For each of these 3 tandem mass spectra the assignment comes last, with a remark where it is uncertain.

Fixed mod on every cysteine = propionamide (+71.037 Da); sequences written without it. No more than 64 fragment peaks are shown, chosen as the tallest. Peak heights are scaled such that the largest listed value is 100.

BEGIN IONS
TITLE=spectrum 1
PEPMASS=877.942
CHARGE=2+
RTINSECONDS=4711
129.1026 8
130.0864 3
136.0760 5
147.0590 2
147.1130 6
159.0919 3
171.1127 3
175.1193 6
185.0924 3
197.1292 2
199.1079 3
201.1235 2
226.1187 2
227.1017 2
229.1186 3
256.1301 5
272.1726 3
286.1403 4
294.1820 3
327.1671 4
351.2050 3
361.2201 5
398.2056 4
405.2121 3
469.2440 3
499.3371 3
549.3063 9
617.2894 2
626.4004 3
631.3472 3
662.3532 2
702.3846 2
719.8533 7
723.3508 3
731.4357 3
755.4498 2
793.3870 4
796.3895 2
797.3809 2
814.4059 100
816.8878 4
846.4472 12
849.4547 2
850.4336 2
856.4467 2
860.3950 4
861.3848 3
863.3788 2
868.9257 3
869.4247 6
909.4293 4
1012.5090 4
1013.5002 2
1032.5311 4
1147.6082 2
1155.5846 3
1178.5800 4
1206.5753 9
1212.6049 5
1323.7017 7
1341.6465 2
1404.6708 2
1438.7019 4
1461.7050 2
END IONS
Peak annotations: [(147.1130, "y1"), (294.1820, "y2"), (351.2050, "y3"), (549.3063, "y5"), (723.3508, "y6"), (909.4293, "y7"), (846.4472, "b7"), (1032.5311, "b8"), (1206.5753, "b9"), (1404.6708, "b11"), (1461.7050, "b12"), (129.1026, "y1-18"), (130.0864, "y1-17"), (1178.5800, "a9"), (868.9257, "prec-18^2"), (869.4247, "prec-17^2"), (256.1301, "int PTG"), (159.0919, "imm W")]
Likeliest peptide: RSIQFVDWCPTGFK [high, 90%]
Modifications: only the fixed ones | Calculated monoisotopic mass: 1753.8610 Da | Bond coverage: 6 of 13 | Neutral mass: 1753.869 Da | Residues the ladder does not order: R1-D7, P10-T11

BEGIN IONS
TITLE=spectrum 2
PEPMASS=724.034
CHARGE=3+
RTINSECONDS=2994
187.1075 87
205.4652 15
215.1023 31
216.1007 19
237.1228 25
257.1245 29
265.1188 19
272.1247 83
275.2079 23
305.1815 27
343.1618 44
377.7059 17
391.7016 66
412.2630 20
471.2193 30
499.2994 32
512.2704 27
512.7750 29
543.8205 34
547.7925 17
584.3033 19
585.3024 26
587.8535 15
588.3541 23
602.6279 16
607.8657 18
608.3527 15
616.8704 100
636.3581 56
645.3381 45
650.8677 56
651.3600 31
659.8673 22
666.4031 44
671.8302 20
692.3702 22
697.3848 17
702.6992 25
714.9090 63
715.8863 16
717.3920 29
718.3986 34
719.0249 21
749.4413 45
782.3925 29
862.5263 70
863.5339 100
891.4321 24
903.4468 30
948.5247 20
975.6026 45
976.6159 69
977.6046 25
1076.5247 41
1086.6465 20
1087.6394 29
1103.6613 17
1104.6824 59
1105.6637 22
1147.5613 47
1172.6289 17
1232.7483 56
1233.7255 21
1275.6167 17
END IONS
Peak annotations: [(305.1815, "y3"), (717.3920, "y7"), (891.4321, "y8"), (1076.5247, "y10"), (1147.5613, "y11"), (1275.6167, "y12"), (645.3381, "b5"), (782.3925, "b6"), (391.7016, "b6^2"), (512.2704, "b8^2"), (547.7925, "b9^2"), (718.3986, "b6-64"), (702.6992, "prec-64^3"), (512.7750, "b8^2 isotope")]
Likeliest peptide: M[Oxidation]REIVHIQAGQCGNQIGTK [high, 90%]
Modifications: oxidation on M1 | Calculated monoisotopic mass: 2169.0783 Da | Bond coverage: 8 of 18 | Protein: Tubulin beta-6 chain (TUBB6, Q9BUF5) | Neutral mass: 2169.080 Da | Residues the ladder does not order: M1-V5, G10-Q11, G13-I16, G17-K19

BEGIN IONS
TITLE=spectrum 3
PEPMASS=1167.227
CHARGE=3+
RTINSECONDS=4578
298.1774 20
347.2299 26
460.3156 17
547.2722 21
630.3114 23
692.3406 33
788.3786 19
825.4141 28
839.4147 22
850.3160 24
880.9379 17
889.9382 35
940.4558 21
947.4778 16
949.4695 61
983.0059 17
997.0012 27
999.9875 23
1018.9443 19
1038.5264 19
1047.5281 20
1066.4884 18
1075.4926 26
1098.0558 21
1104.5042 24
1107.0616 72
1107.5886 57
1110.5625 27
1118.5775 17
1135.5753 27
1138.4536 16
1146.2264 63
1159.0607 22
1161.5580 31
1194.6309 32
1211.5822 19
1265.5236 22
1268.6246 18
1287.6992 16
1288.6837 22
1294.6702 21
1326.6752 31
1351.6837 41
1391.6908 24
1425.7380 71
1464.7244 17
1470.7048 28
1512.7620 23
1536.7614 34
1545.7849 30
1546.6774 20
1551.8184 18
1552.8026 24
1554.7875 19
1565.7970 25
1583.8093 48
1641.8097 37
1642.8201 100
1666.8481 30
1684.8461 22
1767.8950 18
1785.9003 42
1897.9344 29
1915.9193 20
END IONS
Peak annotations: [(347.2299, "y3"), (460.3156, "y4"), (1294.6702, "y14"), (1351.6837, "y15"), (1551.8184, "y17"), (850.3160, "b7"), (1265.5236, "b10"), (1287.6992, "y15-64"), (1066.4884, "b18-17^2"), (1161.5580, "prec-17^3")]
Likeliest peptide: KESESCDCLQGFQLTHSLGGGTGSGM[Oxidation]GTLLISK [low, 60%]
Neutral mass: 3498.659 Da

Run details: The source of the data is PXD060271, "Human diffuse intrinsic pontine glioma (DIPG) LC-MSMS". The specimen is from Homo sapiens. Proteins were subjected to digestion with trypsin. Precursors were fragmented using HCD; instrument: Q Exactive HF.